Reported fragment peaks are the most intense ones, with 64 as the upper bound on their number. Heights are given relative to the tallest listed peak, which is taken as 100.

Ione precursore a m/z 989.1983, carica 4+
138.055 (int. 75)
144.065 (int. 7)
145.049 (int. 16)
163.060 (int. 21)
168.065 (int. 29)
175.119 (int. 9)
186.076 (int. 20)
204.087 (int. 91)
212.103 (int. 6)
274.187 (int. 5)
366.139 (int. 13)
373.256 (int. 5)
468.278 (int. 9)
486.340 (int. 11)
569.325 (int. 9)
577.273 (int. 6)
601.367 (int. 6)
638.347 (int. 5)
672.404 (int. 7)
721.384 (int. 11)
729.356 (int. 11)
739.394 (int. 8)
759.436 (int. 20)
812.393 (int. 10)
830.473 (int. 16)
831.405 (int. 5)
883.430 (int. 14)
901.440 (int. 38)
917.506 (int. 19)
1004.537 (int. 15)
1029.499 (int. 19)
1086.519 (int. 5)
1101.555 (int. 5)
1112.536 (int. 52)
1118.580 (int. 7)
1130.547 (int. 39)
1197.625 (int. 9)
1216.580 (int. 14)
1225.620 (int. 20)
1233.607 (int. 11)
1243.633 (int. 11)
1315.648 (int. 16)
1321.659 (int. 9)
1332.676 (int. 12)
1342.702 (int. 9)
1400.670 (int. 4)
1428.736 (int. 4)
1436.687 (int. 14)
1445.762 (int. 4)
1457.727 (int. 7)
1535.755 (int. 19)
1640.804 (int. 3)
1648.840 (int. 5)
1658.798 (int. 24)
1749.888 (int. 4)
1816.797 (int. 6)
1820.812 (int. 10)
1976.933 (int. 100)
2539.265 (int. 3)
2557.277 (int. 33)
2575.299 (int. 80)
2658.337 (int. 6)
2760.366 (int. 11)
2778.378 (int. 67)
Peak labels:
oxonium HexNAc 204.087
Y0 2575.299
oxonium HexNAc fragment 138.055
Y1 2778.378
b7-18 1112.536
b7 1130.547
b5 901.440
oxonium HexNAc-2H2O 168.065
b12 1658.798
y7 759.436
oxonium HexNAc-H2O 186.076
b8-18 1225.620
b6 1029.499
y9 917.506
y13-17 1315.648
y8 830.473
y10 1004.537
b5-18 883.430
y12-17 1216.580
oxonium HexHexNAc 366.139
y13 1332.676
y4 486.340
b8 1243.633
b3 729.356
y12 1233.607
b4-18 812.393
b1 468.278
b9 1342.702
y1 175.119
b2 569.325
y11 1118.580
y6 672.404
oxonium HexNAc fragment 144.065
b10 1457.727
y5 601.367
y2 274.187
y11-17 1101.555
y3 373.256
y14 1445.762
y14-17 1428.736
b12-18 1640.804
Candidate peptides:
1. (+304.21)-YTC(+57.02)TAQTIVDN(+1378.48)SSASADLVVR (confidence 0.90)
Mods: a TMTpro tag on the N-terminus, carbamidomethylation on C3 and an N-glycan of composition HexNAc2Hex6 on N11; Theoretical neutral mass: 3952.7677 Da; Intensity explained: 73%; Bonds covered: 19 of 20; Neutral mass: 3952.764 Da

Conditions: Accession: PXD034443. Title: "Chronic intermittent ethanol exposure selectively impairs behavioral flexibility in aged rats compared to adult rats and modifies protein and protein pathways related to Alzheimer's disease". Derived from Rattus norvegicus. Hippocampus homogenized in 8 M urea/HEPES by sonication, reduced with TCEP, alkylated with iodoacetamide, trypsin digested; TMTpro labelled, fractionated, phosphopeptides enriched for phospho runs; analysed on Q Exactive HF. Sample conditions: material: hippocampus; time: young adult (8 weeks old at start); tmt mix: ethanol gavage and water gavage rats; fraction: 17. Proteins were cut into peptides with trypsin. Measurements were performed with Q Exactive HF as the instrument.